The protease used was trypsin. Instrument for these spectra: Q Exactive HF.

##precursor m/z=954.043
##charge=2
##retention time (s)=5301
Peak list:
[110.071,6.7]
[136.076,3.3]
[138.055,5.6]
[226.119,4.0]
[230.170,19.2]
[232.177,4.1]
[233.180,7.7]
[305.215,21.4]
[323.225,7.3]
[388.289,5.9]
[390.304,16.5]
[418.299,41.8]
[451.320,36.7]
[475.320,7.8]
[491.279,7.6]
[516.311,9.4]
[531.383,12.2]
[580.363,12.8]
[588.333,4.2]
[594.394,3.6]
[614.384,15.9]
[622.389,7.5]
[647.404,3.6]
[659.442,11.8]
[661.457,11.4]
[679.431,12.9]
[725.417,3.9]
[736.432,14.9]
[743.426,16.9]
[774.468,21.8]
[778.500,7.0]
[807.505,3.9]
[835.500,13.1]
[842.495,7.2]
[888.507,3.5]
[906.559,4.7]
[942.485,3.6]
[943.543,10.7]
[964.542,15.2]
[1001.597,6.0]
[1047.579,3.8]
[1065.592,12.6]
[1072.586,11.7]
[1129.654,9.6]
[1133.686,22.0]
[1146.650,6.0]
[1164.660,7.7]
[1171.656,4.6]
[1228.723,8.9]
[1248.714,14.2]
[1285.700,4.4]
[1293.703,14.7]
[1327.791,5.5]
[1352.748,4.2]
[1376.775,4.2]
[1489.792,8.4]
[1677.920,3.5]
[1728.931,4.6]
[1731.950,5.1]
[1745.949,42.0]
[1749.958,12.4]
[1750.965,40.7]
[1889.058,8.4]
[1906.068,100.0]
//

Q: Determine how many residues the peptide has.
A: 11 amino acid residues.

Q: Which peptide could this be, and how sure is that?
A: (tmtpro)-IGFNVETVEYK(tmtpro)
Chance of being right: 99%
Alternative assignments: none found

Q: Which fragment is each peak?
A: 136.076 imm. Y; 305.215 whole tag; 390.304 a1; 418.299 b1; 451.320 y1; 475.320 b2; 594.394 a3; 614.384 y2; 622.389 b3; 725.417 y3-H2O; 736.432 b4; 743.426 y3; 807.505 a5; 835.500 b5; 842.495 y4; 943.543 y5; 964.542 b6; 1047.579 b7-H2O; 1065.592 b7; 1072.586 y6; 1146.650 b8-H2O; 1164.660 b8; 1171.656 y7; 1285.700 y8; 1293.703 b9; 1489.792 y10